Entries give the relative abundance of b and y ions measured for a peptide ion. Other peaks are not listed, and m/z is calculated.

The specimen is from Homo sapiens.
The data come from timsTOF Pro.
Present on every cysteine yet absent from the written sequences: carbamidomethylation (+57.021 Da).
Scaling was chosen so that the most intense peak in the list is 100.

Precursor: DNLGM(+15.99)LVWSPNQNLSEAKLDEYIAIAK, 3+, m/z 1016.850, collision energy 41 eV
343.161,"84" "b3" / 547.218,"55" "b5" / 660.302,"61" "b6" / 759.371,"64" "b7" /
807.461,"49" "y7" / 903.486,"61" "y16^2+" / 945.450,"39" "b8" / 1009.034,"42" "y18^2+" /
1052.550,"100" "y19^2+" / 1145.589,"19" "y20^2+"

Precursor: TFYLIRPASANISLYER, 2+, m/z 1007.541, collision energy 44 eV
412.187,"91" "b3" / 525.271,"66" "b4" / 794.456,"73" "b6" / 1220.627,"51" "y11" /
1347.742,"100" "b12"

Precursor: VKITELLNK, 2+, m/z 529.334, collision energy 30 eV
261.156,"48" "y2" / 341.255,"28" "b3" / 374.240,"54" "y3" / 442.302,"29" "b4" /
487.324,"27" "y4" / 571.345,"31" "b5" / 616.366,"31" "y5" / 684.429,"28" "b6" /
717.414,"94" "y6" / 797.513,"24" "b7" / 830.498,"100" "y7" / 911.556,"21" "b8" /
958.593,"29" "y8"

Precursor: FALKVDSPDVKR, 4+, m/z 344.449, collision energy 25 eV
219.113,"62" "b2" / 303.214,"74" "y2" / 332.197,"87" "b3" / 517.309,"100" "y4" /
614.356,"68" "y11^2+" / 614.362,"66" "y5" / 674.387,"20" "b6" / 701.394,"57" "y6" /
816.421,"83" "y7" / 915.489,"51" "y8"

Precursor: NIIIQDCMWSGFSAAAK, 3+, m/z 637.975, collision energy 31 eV
218.150,"46" "y2" / 228.134,"87" "b2" / 341.218,"85" "b3" / 447.256,"100" "y5" /
582.361,"60" "b5" / 594.325,"91" "y6" / 651.346,"72" "y7" / 738.378,"80" "y8"

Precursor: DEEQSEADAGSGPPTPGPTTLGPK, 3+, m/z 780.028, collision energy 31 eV
245.077,"40" "b2" / 301.187,"56" "y3" / 374.119,"26" "b3" / 434.250,"55" "y9^2+" /
484.774,"16" "y10^2+" / 502.178,"43" "b4" / 515.319,"32" "y5" / 533.301,"33" "y11^2+" /
581.827,"100" "y12^2+" / 589.210,"27" "b5" / 610.338,"46" "y13^2+" / 616.366,"18" "y6" /
653.854,"58" "y14^2+" / 682.364,"41" "y15^2+" / 713.419,"38" "y7" / 717.883,"38" "y16^2+" /
718.253,"26" "b6" / 770.441,"30" "y8" / 775.396,"41" "y17^2+" / 789.290,"27" "b7" /
810.915,"69" "y18^2+" / 867.493,"77" "y9" / 875.436,"36" "y19^2+" / 904.317,"33" "b8" /
918.952,"49" "y20^2+" / 968.541,"26" "y10" / 975.354,"32" "b9" / 1032.375,"21" "b10" /
1065.594,"29" "y11" / 1119.407,"30" "b11" / 1162.647,"14" "y12" / 1176.429,"21" "b12" /
1306.700,"29" "y14" / 1471.582,"9" "b15"

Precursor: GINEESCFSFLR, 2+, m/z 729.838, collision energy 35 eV
285.156,"60" "b3" / 414.198,"100" "b4" / 522.303,"23" "y4" / 669.372,"36" "y5" /
829.403,"22" "y6" / 916.435,"66" "y7" / 1045.477,"30" "y8" / 1174.520,"36" "y9" /
1288.563,"42" "y10"

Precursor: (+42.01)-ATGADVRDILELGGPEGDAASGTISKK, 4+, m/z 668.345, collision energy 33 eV
475.324,"80" "y4" / 489.267,"100" "y10^2+" / 582.299,"43" "y12^2+" / 630.825,"73" "y13^2+" /
633.393,"28" "y6" / 659.336,"87" "y14^2+" / 687.847,"68" "y15^2+" / 720.425,"66" "y7" /
744.389,"80" "y16^2+" / 791.462,"76" "y8" / 808.910,"66" "y17^2+" / 828.385,"42" "b8" /
847.423,"44" "b17^2+" / 941.469,"42" "b9" / 1034.548,"46" "y11" / 1054.553,"26" "b10"

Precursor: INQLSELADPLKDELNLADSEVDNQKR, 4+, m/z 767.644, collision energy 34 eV
356.193,"56" "b3" / 380.209,"62" "y6^2+" / 444.730,"73" "y7^2+" / 469.277,"36" "b4" /
488.246,"68" "y8^2+" / 545.315,"100" "y4" / 556.309,"50" "b5" / 581.278,"59" "y10^2+" /
637.820,"74" "y11^2+" / 660.342,"91" "y5" / 685.352,"34" "b6" / 694.842,"33" "y12^2+" /
759.411,"52" "y6" / 783.904,"34" "b14^2+" / 873.419,"68" "y15^2+" / 888.453,"36" "y7" /
897.468,"59" "b16^2+" / 937.466,"94" "y16^2+" / 975.485,"34" "y8" / 994.008,"26" "y17^2+" /
1090.512,"39" "y9" / 1135.567,"21" "y20^2+" / 1161.549,"29" "y10" / 1300.146,"58" "y23^2+" /
1388.676,"7" "y12"

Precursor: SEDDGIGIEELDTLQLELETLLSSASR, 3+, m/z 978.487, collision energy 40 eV
787.347,"77" "b8" / 963.511,"70" "y9" / 1045.432,"69" "b10" / 1076.595,"100" "y10" /
1205.637,"68" "y11"

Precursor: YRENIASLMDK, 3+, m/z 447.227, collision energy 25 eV
262.140,"35" "y2" / 320.172,"29" "b2" / 338.674,"56" "b5^2+" / 393.180,"47" "y3" /
449.214,"40" "b3" / 506.264,"59" "y4" / 563.257,"100" "b4" / 593.296,"55" "y5" /
664.333,"41" "y6" / 676.341,"35" "b5" / 747.378,"39" "b6" / 834.410,"34" "b7"

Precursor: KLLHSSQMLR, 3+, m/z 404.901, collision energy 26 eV
242.186,"44" "b2" / 288.203,"87" "y2" / 333.700,"81" "b6^2+" / 419.243,"47" "y3" /
429.716,"100" "y7^2+" / 486.258,"63" "y8^2+" / 492.329,"85" "b4" / 542.800,"29" "y9^2+" /
547.302,"95" "y4" / 634.334,"36" "y5" / 721.366,"88" "y6" / 858.425,"46" "y7"

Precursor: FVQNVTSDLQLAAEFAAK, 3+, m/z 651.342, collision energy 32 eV
247.144,"34" "b2" / 375.203,"55" "b3" / 474.761,"52" "y9^2+" / 489.246,"31" "b4" /
565.298,"40" "y5" / 588.314,"100" "b5" / 636.335,"52" "y6" / 689.362,"40" "b6" /
707.372,"85" "y7" / 776.394,"31" "b7" / 820.456,"49" "y8" / 891.421,"29" "b8" /
1004.505,"23" "b9" / 1132.563,"5" "b10"